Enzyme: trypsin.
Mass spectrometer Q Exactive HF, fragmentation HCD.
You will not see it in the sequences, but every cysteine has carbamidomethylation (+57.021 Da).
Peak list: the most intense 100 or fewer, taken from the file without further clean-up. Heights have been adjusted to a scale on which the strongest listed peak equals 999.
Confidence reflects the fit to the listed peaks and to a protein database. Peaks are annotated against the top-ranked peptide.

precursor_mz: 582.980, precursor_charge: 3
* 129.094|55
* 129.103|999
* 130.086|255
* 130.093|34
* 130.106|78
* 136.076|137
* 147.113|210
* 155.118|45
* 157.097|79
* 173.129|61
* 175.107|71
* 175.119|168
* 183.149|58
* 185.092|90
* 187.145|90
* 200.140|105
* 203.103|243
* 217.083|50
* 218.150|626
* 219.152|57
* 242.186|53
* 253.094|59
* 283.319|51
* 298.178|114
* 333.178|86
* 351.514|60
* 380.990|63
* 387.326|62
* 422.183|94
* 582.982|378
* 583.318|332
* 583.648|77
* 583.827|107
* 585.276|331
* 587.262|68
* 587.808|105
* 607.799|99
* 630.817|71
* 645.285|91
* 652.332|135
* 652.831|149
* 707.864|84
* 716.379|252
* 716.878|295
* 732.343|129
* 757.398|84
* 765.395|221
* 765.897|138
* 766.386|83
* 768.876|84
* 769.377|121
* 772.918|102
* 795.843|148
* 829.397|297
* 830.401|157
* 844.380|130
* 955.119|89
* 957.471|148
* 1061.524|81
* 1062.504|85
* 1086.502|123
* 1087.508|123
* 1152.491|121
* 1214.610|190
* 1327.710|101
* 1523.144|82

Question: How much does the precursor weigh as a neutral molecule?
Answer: That works out to 1745.918 Da: (m/z − 1.00728) × 3.

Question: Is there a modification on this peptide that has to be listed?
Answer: The answer is no.

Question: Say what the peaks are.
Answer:
* 147.113 = y_1 +K
* 218.150 = y_2 +A
* 333.178 = y_3 +D
* 1061.524 = y_9
* 587.808 = y_10 2+ +L
* 652.332 = y_11 2+ +E
* 716.379 = y_12 2+ +K
* 772.918 = y_13 2+ +I
* 203.103 = b_2 +TT
* 765.395 = b_13 2+
* 129.103 = y_1-H2O
* 130.086 = y_1-NH3
* 200.140 = y_2-H2O
* 844.380 = y_7-NH3
* 957.471 = y_8-NH3
* 707.864 = y_12-NH3 2+
* 185.092 = b_2-H2O
* 298.178 = b_3-H2O
* 175.107 = a_2
* 582.982 = p 3+
* 130.106 = y_1-H2O M+1
* 219.152 = y_2 M+1
* 583.318 = p 3+ M+1
* 583.648 = p 3+ M+2
* 652.831 = y_11 2+ M+1
* 716.878 = y_12 2+ M+1
* 765.897 = b_13 2+ M+1

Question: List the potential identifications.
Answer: TTIKELSLQREDDAK
Match probability: 0.99

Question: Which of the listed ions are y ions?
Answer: y1, y2, y3, y9, y10, y11, y12 and y13.

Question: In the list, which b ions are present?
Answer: b2 and b13.

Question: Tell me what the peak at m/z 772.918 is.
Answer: Ion y_13 2+ is the peak at m/z 772.918: the last 13 residues (IKELSLQREDDAK), charge 2+.

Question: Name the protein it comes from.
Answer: Desmoplakin (A0A480EUM4), residues 1228 to 1242 (shared; other genes: 5).